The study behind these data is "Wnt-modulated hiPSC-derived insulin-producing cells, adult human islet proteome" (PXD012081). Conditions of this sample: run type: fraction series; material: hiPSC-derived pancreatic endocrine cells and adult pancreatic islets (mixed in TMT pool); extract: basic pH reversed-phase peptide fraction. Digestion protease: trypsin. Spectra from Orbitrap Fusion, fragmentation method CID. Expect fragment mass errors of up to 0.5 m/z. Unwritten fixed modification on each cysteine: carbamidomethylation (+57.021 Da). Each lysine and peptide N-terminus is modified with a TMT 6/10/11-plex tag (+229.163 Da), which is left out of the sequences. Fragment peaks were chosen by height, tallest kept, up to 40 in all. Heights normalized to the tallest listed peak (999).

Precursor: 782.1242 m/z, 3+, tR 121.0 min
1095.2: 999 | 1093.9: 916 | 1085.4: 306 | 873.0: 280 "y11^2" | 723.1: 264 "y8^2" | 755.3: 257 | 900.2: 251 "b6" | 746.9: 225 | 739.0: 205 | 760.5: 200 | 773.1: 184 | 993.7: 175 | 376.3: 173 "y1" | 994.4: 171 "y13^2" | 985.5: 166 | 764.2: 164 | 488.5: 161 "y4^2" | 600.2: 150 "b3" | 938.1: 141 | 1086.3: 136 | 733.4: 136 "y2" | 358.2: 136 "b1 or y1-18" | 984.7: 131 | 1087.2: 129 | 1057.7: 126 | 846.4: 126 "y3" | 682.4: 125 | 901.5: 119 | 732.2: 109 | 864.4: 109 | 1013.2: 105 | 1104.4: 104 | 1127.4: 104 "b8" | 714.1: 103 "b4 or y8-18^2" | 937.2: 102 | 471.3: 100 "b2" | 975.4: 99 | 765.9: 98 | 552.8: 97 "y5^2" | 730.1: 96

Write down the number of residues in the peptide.
Its length is 14 residues.

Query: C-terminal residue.
K, that is, lysine.

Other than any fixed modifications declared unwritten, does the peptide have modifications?
The answer is no.

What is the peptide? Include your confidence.
1) QLENGEINIEELKK [0.90]

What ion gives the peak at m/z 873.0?
That peak, m/z 873.0, is y11^2: the last 11 residues (NGEINIEELKK), charge 2+.

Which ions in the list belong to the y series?
y1, y2, y3, y4, y5, y8, y11 and y13.

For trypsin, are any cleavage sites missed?
The enzyme failed to cut after K13, giving a count of 1.